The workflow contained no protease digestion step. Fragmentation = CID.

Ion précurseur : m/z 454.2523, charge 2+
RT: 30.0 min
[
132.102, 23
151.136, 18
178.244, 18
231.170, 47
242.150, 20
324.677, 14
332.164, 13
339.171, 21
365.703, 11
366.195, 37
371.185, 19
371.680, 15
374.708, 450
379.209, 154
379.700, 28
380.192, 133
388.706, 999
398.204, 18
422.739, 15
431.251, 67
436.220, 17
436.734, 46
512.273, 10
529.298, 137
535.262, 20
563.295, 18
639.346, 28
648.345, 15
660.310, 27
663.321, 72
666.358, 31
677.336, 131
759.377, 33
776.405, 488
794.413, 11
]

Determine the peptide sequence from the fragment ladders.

Precursor neutral mass is 906.490 Da (m/z 454.2523, charge state 2+).

y series, read from the C-terminus, beginning at water plus a proton (19.018):
y1 132.102: +113.084 = L/I
y2 231.170: +99.068 = V
y ion 529.298: +298.128 = residues left unassigned
y ion 666.358: +137.060 = H
y ion 794.413: +128.055 = Q
What is left from the last y ion to MH+: 113.08 = L/I

b ladder as read from the N-terminus, with a proton (1.007) as the base:
b2 242.150: +241.143 = a gap that could be L/I + Q
b3 379.209: +137.059 = H
b5 563.295: +184.086 = a gap that could be P + S
b6 677.336: +114.041 = N
b7 776.405: +99.069 = V
Subtracting water and the last b ion from MH+: 113.08 = L/I

The steps fix LQH{184.086}NVL, where a mass stands for residues that they leave open. Each L may be isoleucine.

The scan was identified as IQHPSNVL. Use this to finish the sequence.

PS weighs 184.085, for the gap of 184.086.
Total: 906.492 Da calculated, 906.490 Da from the precursor.

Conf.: very strong
Assignments:
| m/z | ion |
|---|---|
| 132.102 | y1 |
| 231.170 | y2 |
| 242.150 | b2 |
| 324.677 | y6-H2O++ |
| 339.171 | b6++ |
| 379.209 | b3 |
| 379.700 | b7-H2O++ |
| 380.192 | b7-NH3++ |
| 388.706 | b7++ |
| 398.204 | internal PSNV |
| 512.273 | y5-NH3 |
| 529.298 | y5 |
| 563.295 | b5 |
| 648.345 | y6-H2O |
| 660.310 | b6-NH3 |
| 666.358 | y6 |
| 677.336 | b6 |
| 759.377 | b7-NH3 |
| 776.405 | b7 |
| 794.413 | y7 |